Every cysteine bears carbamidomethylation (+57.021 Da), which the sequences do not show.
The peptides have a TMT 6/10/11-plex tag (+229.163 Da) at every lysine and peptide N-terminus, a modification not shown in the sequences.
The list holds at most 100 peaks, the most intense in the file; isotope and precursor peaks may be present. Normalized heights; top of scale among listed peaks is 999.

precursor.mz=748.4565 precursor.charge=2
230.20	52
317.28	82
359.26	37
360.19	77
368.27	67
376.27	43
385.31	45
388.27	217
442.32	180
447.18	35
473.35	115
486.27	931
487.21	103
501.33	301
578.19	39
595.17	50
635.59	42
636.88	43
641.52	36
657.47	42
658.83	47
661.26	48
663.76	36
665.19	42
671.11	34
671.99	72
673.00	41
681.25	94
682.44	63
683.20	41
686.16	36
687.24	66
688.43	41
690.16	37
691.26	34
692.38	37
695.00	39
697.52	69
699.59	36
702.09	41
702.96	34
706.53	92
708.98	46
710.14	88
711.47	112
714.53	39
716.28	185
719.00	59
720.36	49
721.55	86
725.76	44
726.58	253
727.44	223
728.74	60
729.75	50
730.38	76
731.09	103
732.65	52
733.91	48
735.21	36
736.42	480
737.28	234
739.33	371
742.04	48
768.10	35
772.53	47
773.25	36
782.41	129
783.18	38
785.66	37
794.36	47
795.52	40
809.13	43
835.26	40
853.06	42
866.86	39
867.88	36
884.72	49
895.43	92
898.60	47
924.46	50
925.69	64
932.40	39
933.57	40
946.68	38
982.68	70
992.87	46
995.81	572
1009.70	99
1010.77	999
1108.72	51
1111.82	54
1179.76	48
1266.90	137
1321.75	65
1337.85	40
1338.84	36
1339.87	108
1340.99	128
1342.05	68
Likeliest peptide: SALPLALDTPLR
Reliability: high, 99%
Formula: C65[13C]4H119N16[15N]O19
Calculated monoisotopic mass: 1494.8973 Da
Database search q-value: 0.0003
Taxon: Paratrimastix pyriformis
Neutral mass: 1494.898 Da
Assignments:
  317.28 b1+
  360.19 a2+
  368.27 y3-NH3+
  385.31 y3+
  388.27 b2+
  473.35 a3+
  486.27 y4+
  487.21 y4+ isotope
  501.33 b3+
  711.47 b5+
  714.53 y6+
  739.33 precursor-H2O++
  782.41 b6+
  895.43 b7+
  898.60 y8+
  995.81 y9+
  1010.77 b8+
  1108.72 y10+
  1179.76 y11+
  1321.75 b11+

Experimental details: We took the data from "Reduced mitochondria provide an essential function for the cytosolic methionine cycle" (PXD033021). Taxon: Paratrimastix pyriformis. The sample: material: cells; tmt channels: differential centrifugation subcellular fractions (LOPIT). Digestion of the proteins employed trypsin. Spectra from Orbitrap Fusion, fragmentation method CID. Expect fragment mass errors of up to 0.5 m/z.